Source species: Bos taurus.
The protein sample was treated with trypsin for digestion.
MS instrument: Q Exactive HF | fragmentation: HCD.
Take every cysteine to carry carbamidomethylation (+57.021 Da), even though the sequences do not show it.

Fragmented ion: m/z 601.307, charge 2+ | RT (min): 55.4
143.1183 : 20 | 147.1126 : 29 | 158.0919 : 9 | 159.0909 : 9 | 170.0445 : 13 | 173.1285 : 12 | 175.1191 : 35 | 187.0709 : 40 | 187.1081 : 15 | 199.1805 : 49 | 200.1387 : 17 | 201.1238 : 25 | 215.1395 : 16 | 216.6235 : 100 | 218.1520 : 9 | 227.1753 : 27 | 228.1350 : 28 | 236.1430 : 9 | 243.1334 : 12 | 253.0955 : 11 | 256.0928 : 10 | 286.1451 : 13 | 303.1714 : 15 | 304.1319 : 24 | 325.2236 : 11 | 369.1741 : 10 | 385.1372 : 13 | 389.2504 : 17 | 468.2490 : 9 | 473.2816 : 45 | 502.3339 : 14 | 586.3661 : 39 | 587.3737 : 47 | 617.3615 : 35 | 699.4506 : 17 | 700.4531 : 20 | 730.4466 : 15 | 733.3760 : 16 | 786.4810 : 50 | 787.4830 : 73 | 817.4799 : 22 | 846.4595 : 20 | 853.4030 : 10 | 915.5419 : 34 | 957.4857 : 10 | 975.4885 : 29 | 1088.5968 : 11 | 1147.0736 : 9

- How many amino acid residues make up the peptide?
  Residue count: 11.

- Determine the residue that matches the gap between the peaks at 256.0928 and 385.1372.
  The residue matching the gap of 129.0444 is glutamate (E), residue mass 129.0426.

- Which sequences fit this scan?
  1. (pyro)-QSGESIDIITR | 0.99

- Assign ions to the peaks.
  175.1191 y1, 389.2504 y3, 502.3339 y4, 617.3615 y5, 730.4466 y6, 817.4799 y7, 256.0928 b3, 385.1372 b4, 158.0919 y1-NH3